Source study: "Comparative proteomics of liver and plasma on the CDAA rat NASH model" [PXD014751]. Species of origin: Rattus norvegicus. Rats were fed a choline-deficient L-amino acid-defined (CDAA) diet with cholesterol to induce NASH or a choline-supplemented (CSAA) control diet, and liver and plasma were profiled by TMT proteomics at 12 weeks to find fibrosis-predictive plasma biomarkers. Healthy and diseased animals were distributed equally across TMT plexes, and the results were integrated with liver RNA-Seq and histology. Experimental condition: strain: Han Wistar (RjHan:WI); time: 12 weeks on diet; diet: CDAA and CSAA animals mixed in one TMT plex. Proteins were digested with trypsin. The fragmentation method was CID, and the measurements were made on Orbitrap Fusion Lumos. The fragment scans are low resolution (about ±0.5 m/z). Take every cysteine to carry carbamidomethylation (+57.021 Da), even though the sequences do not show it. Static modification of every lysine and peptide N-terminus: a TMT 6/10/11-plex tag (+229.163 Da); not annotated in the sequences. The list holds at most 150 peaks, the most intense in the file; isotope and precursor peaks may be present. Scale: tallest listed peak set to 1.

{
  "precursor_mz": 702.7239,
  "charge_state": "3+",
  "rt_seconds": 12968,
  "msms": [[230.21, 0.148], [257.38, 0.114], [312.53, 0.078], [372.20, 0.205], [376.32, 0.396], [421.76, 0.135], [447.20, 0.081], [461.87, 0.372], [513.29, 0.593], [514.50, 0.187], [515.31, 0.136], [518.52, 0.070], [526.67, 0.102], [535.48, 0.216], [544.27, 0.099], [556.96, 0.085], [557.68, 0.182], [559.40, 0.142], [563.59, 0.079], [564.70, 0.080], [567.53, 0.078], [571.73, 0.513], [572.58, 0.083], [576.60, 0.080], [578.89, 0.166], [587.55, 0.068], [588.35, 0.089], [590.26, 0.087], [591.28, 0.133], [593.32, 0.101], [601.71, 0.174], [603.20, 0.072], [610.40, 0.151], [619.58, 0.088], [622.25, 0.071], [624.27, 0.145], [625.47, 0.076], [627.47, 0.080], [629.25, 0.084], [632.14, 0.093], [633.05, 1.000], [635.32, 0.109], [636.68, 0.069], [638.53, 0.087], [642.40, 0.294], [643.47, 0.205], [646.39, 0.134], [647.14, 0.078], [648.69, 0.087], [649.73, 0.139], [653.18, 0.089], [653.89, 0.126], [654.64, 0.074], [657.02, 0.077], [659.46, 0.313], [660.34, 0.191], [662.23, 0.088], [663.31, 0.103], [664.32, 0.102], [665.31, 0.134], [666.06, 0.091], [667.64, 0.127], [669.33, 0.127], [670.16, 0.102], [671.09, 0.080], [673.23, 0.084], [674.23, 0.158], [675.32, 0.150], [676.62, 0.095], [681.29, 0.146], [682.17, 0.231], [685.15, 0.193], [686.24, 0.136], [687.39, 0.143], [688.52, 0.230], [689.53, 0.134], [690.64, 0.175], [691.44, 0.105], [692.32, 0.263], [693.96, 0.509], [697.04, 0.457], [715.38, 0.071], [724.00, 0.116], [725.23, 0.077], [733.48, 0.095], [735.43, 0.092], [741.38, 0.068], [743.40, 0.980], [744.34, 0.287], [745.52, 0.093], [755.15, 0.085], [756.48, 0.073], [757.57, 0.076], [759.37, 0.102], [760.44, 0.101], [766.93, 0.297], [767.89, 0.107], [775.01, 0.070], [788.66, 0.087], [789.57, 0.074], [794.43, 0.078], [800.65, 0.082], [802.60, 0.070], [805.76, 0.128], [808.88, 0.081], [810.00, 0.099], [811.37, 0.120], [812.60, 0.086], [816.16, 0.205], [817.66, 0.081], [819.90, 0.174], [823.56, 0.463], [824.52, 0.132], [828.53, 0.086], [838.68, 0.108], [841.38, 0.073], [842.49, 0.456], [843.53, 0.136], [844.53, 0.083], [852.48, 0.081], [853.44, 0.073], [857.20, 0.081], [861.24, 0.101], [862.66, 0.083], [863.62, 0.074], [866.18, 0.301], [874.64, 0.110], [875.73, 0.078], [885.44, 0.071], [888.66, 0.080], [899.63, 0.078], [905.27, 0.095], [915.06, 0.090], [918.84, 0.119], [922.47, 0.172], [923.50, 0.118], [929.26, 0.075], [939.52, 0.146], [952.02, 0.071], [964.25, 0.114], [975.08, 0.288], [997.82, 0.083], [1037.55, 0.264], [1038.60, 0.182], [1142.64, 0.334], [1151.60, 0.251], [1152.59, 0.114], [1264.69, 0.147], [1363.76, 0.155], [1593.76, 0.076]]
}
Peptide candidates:
1. TFLTMVDNLVTEHK | confident, 99%
Matched intensity: 34% | Backbone bonds with an ion: 11 of 13 | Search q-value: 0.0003 | Source protein: Cytochrome P450 2D3 (Cyp2d3, P12938) | Protein positions: 249-262 | Measured neutral mass: 2105.150 Da | Residues the ladder does not order: F2-L3, T4-M5
Fragment assignments: 376.32 y1, 513.29 y2, 642.40 y3, 743.40 y4, 842.49 y5, 535.48 y7++, 888.66 y13++, 591.28 b3, 823.56 b5, 922.47 b6, 461.87 b6++, 1037.55 b7, 1151.60 b8, 576.60 b8++, 1264.69 b9, 633.05 b9++, 1363.76 b10, 1593.76 b12, 866.18 b13++, 567.53 b8-H2O++, 697.04 precursor-H2O+++, 744.34 y4 iso1, 843.53 y5 iso1, 923.50 b6 iso1, 1038.60 b7 iso1, 1152.59 b8 iso1